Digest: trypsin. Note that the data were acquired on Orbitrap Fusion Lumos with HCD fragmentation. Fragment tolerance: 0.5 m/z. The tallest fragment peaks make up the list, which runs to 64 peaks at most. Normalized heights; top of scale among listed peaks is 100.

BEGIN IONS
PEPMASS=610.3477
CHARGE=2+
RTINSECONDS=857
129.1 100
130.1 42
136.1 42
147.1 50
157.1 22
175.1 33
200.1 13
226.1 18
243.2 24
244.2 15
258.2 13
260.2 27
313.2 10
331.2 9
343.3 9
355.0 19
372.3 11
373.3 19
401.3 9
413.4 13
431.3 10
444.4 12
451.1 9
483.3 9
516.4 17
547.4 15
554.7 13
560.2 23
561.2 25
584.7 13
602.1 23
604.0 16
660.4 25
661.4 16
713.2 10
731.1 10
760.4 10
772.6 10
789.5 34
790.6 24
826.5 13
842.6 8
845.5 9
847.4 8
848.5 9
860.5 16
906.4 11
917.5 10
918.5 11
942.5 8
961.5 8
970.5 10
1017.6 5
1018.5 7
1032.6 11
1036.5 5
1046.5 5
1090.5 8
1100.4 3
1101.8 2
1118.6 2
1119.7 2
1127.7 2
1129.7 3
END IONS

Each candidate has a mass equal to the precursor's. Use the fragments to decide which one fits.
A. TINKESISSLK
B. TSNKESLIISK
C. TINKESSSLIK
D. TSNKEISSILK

Answer: D
Matched b and y fragment ions: 5 for A, 9 for B, 8 for C and 13 for D.

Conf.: confident, 99%
Interpreted peaks: 129.1 [y1-H2O], 147.1 [y1], 789.5 [y7], 260.2 [y2], 660.4 [y6], 243.2 [y2-NH3], 560.2 [b5], 373.3 [y3], 516.4 [y9 2+], 547.4 [y5], 917.5 [y8], 760.4 [b7], 431.3 [b4], 942.5 [b9-H2O], 847.4 [b8], 1118.6 [y10]